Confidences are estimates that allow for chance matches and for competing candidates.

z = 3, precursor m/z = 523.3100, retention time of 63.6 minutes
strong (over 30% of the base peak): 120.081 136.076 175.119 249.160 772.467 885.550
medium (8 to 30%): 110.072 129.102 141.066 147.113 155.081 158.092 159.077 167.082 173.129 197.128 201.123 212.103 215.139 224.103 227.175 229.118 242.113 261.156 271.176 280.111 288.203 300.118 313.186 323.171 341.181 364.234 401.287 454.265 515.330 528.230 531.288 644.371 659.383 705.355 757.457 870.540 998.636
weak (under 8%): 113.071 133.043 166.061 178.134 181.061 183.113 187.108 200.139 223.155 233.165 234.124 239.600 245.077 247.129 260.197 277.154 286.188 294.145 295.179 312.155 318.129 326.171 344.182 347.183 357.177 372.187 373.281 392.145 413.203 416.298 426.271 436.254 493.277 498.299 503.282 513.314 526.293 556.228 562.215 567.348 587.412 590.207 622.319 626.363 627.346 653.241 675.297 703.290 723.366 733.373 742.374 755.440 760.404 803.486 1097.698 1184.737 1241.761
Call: unknown
Neutral mass: 1566.908 Da

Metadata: Sample source (organism): Saccharomyces cerevisiae. Sample conditions: medium: YPD. The proteins were cleaved with trypsin. The instrument used was Q Exactive HF.